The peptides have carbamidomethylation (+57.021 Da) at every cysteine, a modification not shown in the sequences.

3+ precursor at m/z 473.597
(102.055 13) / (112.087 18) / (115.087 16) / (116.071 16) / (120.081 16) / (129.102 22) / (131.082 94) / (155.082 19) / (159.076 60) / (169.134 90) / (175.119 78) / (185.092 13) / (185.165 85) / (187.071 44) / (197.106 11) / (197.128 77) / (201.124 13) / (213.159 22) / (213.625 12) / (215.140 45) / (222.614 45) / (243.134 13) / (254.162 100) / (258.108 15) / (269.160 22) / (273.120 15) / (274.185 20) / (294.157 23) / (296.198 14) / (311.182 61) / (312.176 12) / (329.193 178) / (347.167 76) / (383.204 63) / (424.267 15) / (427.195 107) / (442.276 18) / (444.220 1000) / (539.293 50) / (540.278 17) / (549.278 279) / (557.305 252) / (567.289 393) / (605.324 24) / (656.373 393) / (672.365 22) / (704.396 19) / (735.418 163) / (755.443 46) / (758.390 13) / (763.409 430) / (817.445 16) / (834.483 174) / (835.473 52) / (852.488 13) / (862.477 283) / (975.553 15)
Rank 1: RPEPSPVVLPGRD
Match confidence: confident
Modified residues: none; Elemental formula: C62H103N19O19; Monoisotopic mass: 1417.7678 Da; Bonds covered: 8 of 12
Ion assignments:
ion	m/z
y3	347.167
y4	444.220
y4(2+)	222.614
y5	557.305
y6	656.373
y7	755.443
y8	852.488
b2	254.162
b3	383.204
b5	567.289
b7	763.409
b8	862.477
y2-NH3	273.120
y4-NH3	427.195
y5-H2O	539.293
y5-NH3	540.278
y8-H2O	834.483
y8-NH3	835.473
b5-H2O	549.278
a7	735.418
internal PG	155.082
internal PV-CO	169.134
internal PS	185.092
internal VL-CO	185.165
internal PV	197.128
internal VL	213.159
internal PVV	296.198
internal PGR	311.182
internal LPGR	424.267
immonium E	102.055
immonium R-NH3	112.087

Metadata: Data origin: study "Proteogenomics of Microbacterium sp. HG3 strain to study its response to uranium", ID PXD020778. Biological source: Microbacterium sp. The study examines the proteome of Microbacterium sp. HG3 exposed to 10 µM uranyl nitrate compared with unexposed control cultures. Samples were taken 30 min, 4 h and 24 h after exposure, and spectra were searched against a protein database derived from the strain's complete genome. The sample: strain: HG3. Protease: trypsin. Spectrometer: Q Exactive HF.